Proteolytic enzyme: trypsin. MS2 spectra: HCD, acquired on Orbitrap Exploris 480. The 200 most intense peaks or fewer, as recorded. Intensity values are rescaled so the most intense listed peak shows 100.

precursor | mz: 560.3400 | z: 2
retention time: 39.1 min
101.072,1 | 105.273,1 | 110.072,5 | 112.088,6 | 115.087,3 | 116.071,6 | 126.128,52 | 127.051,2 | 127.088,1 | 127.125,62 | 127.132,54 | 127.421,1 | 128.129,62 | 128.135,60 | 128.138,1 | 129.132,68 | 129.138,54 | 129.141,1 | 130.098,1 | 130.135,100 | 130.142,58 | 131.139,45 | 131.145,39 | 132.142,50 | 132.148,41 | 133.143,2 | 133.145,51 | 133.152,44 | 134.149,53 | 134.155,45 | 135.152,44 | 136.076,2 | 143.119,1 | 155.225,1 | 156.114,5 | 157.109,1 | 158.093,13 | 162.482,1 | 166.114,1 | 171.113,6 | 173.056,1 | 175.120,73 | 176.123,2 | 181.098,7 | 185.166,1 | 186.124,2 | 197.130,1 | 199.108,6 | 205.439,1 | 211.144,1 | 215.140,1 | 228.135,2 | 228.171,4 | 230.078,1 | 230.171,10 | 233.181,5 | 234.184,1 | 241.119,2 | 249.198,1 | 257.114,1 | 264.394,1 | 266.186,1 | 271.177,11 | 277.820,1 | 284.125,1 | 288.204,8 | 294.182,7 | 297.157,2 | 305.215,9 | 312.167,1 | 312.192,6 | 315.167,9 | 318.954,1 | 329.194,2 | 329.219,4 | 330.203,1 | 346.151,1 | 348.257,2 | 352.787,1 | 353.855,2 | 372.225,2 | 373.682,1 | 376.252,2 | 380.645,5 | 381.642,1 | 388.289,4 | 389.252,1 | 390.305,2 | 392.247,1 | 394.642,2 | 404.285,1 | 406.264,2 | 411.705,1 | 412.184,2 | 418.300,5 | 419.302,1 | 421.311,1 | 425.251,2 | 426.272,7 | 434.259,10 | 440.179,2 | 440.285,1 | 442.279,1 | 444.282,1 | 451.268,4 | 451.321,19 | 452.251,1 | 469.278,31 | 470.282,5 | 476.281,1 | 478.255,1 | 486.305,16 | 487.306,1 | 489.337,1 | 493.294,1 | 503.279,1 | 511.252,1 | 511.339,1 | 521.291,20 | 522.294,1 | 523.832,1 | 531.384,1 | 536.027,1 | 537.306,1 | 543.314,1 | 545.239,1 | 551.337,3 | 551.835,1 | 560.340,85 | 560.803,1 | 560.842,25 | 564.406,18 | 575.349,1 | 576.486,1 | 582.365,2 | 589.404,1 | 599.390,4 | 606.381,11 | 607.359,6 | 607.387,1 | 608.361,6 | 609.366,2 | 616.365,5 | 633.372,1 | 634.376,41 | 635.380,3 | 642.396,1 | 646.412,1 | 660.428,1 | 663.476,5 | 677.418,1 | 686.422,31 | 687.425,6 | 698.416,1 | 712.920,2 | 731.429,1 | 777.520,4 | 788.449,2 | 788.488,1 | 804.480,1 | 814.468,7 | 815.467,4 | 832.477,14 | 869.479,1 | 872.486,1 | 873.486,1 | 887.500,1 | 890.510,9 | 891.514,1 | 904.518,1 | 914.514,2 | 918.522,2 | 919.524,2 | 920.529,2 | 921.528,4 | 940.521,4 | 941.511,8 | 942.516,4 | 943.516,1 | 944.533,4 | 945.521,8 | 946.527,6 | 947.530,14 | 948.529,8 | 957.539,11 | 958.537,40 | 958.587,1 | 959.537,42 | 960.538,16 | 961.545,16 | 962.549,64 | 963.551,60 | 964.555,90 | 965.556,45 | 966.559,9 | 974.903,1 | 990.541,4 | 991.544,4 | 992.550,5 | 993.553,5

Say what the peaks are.
175.120 → y1 +R
288.204 → y2 +L
389.252 → y3 +T
486.305 → y4 +P
599.390 → y5 +L
686.422 → y6 +S
434.259 → b1 +[+304.2071]-E
521.291 → b2 +S
634.376 → b3 +L
731.429 → b4 +P
832.477 → b5 +T
157.109 → y1-H2O
158.093 → y1-NH3
271.177 → y2-NH3
372.225 → y3-NH3
469.278 → y4-NH3
582.365 → y5-NH3
503.279 → b2-H2O
616.365 → b3-H2O
814.468 → b5-H2O
406.264 → a1
493.294 → a2
606.381 → a3
804.480 → a5
551.337 → parent-H2O^2+
560.340 → parent^2+
294.182 → int LPT-H2O
312.192 → int LPT
112.088 → imm(R-NH3)
305.215 → cleaved tag
126.128 → tag reporter
127.125 → tag reporter
127.132 → tag reporter
128.129 → tag reporter
128.135 → tag reporter
128.138 → tag reporter
129.132 → tag reporter
129.138 → tag reporter
129.141 → tag reporter
130.135 → tag reporter
130.142 → tag reporter
131.139 → tag reporter
131.145 → tag reporter
132.142 → tag reporter
132.148 → tag reporter
133.143 → tag reporter
133.145 → tag reporter
133.152 → tag reporter
134.149 → tag reporter
134.155 → tag reporter
135.152 → tag reporter
176.123 → y1 M+1
470.282 → y4-NH3 M+1
487.306 → y4 M+1
522.294 → b2 M+1
551.835 → parent-H2O^2+ M+1
560.842 → parent^2+ M+1
607.387 → a3 M+1
635.380 → b3 M+1
687.425 → y6 M+1
815.467 → b5-H2O M+1

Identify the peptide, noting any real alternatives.
[+304.2071]-ESLPTLR (99%)

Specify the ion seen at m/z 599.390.
Identity of m/z 599.390: y5 - the last 5 residues (LPTLR), charge 1+.

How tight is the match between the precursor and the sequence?
With a calculated m/z of 560.3383, the error comes to +3.1 ppm.

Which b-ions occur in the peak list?
b1, b2, b3, b4 and b5.

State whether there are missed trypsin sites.
No.